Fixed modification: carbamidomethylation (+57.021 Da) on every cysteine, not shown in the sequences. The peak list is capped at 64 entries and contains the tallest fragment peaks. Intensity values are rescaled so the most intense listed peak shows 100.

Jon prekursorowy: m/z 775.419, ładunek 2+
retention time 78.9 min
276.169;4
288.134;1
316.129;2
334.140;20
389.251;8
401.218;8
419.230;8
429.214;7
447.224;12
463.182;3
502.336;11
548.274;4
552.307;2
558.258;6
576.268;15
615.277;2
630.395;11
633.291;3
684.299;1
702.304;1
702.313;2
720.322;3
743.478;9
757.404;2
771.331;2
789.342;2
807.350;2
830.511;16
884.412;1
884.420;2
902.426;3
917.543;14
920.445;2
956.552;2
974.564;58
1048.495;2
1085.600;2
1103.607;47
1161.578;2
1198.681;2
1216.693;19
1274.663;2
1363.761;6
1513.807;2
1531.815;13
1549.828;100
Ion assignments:
- 276.169: y2
- 389.251: y3
- 502.336: y4
- 630.395: y5
- 743.478: y6
- 830.511: y7
- 917.543: y8
- 974.564: y9
- 1103.607: y10
- 552.307: y10 2+
- 1216.693: y11
- 1363.761: y12
- 334.140: b3
- 447.224: b4
- 576.268: b5
- 633.291: b6
- 720.322: b7
- 807.350: b8
- 920.445: b9
- 1048.495: b10
- 1161.578: b11
- 1274.663: b12
- 956.552: y9-H2O
- 1085.600: y10-H2O
- 1198.681: y11-H2O
- 316.129: b3-H2O
- 429.214: b4-H2O
- 558.258: b5-H2O
- 615.277: b6-H2O
- 702.313: b7-H2O
- 789.342: b8-H2O
- 902.426: b9-H2O
- 419.230: a4
- 548.274: a5
- 1549.828: precursor
Best candidate: EGFIEGSSLQLLTR, almost certain, 99%
Modifications: none
Elemental formula: C68H112N18O23
Calculated monoisotopic mass: 1548.8148 Da
Backbone bonds with an ion: 11 of 13
Neutral mass: 1548.823 Da

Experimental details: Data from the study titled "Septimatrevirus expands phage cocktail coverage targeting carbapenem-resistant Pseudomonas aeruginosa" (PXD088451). Digest: trypsin. Spectra were acquired on timsTOF HT.